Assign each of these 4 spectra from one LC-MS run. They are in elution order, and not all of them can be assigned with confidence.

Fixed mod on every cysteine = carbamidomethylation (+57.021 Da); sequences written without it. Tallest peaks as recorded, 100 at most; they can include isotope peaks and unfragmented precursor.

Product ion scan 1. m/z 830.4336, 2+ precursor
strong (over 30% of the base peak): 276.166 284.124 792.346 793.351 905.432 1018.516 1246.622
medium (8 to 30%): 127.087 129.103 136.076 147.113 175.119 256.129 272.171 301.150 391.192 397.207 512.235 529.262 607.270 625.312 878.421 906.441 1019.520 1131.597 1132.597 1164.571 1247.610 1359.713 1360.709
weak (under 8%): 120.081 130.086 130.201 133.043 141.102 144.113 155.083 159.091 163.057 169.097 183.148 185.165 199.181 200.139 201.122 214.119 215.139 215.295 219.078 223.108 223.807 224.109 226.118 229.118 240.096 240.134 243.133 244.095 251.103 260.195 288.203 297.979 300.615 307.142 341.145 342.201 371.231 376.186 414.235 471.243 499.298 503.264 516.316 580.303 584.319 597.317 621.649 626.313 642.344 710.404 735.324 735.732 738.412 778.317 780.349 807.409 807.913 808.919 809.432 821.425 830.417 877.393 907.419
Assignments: a1 at 144.113, y1 at 175.119, int. ID-CO at 201.122, int. EI-CO at 215.139, int. ID at 229.118, int. EI at 243.133, y2 at 276.166, b2-NH3 at 284.124, b2 at 301.150, int. IDL at 342.201, y3 at 391.192, b3-NH3 at 397.207, b3 at 414.235, int. EIDL at 471.243, b4-NH3 at 512.235, b4 at 529.262, y5 at 607.270, b5-NH3 at 625.312, b5-NH3+i at 626.313, b5 at 642.344, y6 at 735.324, b6-NH3 at 738.412, y7 at 792.346, y7+i at 793.351, precursor-H2O²⁺ at 821.425, y8 at 905.432, y8+i at 906.441, y9 at 1018.516, y9+i at 1019.520, y10 at 1131.597, y10+i at 1132.597, y11 at 1246.622, y12 at 1359.713, y12+i at 1360.709
Leading candidate: (+43.01)-KEIDLLLGQTDDTR
Confidence: secure, 99%
Share of listed intensity explained: 67%

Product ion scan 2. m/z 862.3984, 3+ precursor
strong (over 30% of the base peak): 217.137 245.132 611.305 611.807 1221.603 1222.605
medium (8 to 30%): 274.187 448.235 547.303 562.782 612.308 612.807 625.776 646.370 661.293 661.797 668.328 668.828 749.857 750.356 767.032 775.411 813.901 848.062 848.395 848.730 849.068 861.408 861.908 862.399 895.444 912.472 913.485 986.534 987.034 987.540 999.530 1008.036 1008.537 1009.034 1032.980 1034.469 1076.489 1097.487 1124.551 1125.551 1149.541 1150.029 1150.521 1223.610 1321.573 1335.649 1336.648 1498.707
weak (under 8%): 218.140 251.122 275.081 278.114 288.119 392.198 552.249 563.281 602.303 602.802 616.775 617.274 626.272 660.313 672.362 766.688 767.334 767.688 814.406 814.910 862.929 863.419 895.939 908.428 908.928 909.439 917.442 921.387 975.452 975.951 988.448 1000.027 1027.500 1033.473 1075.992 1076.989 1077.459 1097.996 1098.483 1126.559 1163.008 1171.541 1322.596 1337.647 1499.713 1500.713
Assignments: int. NC at 275.081, int. YN at 278.114, y4 at 448.235, y5 at 547.303, y10²⁺ at 562.782, y10²⁺+i at 563.281, y11-H2O²⁺ at 602.303, y11-H2O²⁺+i at 602.802, y11²⁺ at 611.305, y11²⁺+i at 611.807, y11²⁺+2i at 612.308, y11²⁺+3i at 612.807, b9²⁺ at 625.776, b9²⁺+i at 626.272, y6 at 646.370, y12²⁺ at 668.328, y12²⁺+i at 668.828, y13²⁺ at 749.857, y13²⁺+i at 750.356, y19³⁺ at 766.688, y7 at 775.411, y14²⁺ at 813.901, y14²⁺+i at 814.406, y14²⁺+2i at 814.910, precursor³⁺ at 862.399, y15²⁺ at 895.444, y15²⁺+i at 895.939, y8 at 912.472, y16²⁺ at 975.452, y16²⁺+i at 975.951, y9 at 1027.500, y18²⁺ at 1075.992, y18²⁺+i at 1076.489, y18²⁺+2i at 1076.989, y10 at 1124.551, y10+i at 1125.551, y10+2i at 1126.559, y11 at 1221.603, y11+i at 1222.605, y11+2i at 1223.610, y12 at 1335.649, y12+i at 1336.648, y12+2i at 1337.647, y13 at 1498.707, y13+i at 1499.713, y13+2i at 1500.713
Leading candidate: (+43.01)-LMFSNCYKYNPPDHEVVAMAR
Confidence: favoured, 65%
Runners-up: LMFSNCYK(+43.01)YNPPDHEVVAMAR (outside chance, 30%)

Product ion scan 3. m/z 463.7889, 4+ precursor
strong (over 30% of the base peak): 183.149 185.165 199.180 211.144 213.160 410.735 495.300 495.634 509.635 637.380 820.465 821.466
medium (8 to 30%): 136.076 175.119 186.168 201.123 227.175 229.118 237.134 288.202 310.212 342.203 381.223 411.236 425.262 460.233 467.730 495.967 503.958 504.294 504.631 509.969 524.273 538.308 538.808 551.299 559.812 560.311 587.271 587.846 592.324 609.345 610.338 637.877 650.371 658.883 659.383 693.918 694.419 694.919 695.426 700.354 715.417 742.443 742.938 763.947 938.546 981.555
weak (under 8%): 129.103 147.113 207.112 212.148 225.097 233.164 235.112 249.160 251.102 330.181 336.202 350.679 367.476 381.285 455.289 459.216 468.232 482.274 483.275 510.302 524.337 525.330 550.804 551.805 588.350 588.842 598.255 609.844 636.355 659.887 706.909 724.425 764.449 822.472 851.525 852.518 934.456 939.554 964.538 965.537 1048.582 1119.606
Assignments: a1 at 129.103, y1 at 175.119, y2 at 288.202, y3 at 425.262, y13³⁺ at 495.300, y13³⁺+i at 495.634, y13³⁺+2i at 495.967, y4 at 524.337, y9²⁺ at 538.308, y9²⁺+i at 538.808, y10²⁺ at 587.846, y10²⁺+i at 588.350, y11²⁺ at 637.380, y11²⁺+i at 637.877, y12²⁺ at 693.918, y12²⁺+i at 694.419, y12²⁺+2i at 694.919, y12²⁺+3i at 695.426, y13²⁺ at 742.443, y13²⁺+i at 742.938, y7 at 851.525, y8 at 938.546, y8+i at 939.554
Leading candidate: (+43.01)-LVIPLVVHSAQKVHLR
Confidence: secure, 99%
Share of listed intensity explained: 25%

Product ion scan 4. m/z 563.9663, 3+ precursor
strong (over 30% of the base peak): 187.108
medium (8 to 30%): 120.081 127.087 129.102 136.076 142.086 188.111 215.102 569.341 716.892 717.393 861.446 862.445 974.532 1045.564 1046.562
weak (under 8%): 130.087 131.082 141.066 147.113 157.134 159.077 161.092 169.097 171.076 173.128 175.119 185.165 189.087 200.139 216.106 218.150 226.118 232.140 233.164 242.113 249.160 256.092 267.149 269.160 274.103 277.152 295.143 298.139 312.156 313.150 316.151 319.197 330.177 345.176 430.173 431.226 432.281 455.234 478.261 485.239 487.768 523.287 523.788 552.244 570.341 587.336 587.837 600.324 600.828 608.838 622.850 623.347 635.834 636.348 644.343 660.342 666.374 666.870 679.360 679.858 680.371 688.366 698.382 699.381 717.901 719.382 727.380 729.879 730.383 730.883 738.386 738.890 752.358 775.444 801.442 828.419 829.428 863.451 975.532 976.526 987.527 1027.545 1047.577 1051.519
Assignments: y1-H2O at 129.102, y1-NH3 at 130.087, imm(Y) at 136.076, y1 at 147.113, y2-H2O at 200.139, y2 at 218.150, y3 at 319.197, int. YEH at 430.173, y7²⁺ at 431.226, y4 at 432.281, y13³⁺ at 478.261, y8²⁺ at 487.768, y9²⁺ at 523.287, y9²⁺+i at 523.788, y5 at 569.341, y5+i at 570.341, y10²⁺ at 587.336, y10²⁺+i at 587.837, y11²⁺ at 622.850, y11²⁺+i at 623.347, y12²⁺ at 666.374, y12²⁺+i at 666.870, y6 at 698.382, y6+i at 699.381, y13²⁺ at 716.892, y13²⁺+i at 717.393, y13²⁺+2i at 717.901, y7 at 861.446, y7+i at 862.445, y7+2i at 863.451, y8 at 974.532, y8+i at 975.532, y9 at 1045.564, y9+i at 1046.562
Leading candidate: (+43.01)-DVTSAKALYEHLTAK
Confidence: secure, 99%
Share of listed intensity explained: 38%

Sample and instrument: The sample analysed here came from Homo sapiens. Sample conditions: strain: LoVo. Enzymatic digestion was performed using trypsin. Fragmentation: HCD.